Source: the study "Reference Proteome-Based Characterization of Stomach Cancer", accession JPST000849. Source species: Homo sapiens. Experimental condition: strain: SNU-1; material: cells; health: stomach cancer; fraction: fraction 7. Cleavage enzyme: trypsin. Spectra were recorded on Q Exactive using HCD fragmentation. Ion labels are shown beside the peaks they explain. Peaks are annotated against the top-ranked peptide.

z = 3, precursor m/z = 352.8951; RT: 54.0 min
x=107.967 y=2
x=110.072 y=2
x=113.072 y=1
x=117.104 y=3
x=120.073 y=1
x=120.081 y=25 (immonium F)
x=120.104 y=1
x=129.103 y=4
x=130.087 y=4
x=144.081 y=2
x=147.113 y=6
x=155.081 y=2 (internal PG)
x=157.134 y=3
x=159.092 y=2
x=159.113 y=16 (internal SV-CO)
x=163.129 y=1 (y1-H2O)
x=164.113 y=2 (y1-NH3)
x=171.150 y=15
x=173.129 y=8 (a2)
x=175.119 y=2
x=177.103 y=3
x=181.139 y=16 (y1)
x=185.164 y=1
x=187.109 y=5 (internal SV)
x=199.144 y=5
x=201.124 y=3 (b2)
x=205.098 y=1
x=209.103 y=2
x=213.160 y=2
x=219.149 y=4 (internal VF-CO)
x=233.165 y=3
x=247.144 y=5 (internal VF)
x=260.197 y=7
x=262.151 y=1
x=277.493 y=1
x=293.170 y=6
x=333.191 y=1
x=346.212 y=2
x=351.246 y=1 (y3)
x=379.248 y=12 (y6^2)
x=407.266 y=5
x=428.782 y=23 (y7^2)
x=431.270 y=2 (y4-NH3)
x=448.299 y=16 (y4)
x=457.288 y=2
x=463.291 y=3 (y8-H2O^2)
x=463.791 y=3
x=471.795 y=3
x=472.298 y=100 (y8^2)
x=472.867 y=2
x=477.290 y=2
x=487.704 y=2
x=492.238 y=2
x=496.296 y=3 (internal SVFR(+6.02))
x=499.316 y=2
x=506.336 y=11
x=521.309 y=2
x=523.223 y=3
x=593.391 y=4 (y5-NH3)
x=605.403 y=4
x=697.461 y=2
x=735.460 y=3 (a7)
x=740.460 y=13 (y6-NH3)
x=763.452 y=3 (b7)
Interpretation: ISVFR(+6.02)PGLR(+6.02) - 0.99
Modifications: a heavy SILAC label on R5 and a heavy SILAC label on R9
Elemental formula: C36[13C]12H81N15O11
Calculated mass: 1055.6643 Da
Precursor error: -0.7 ppm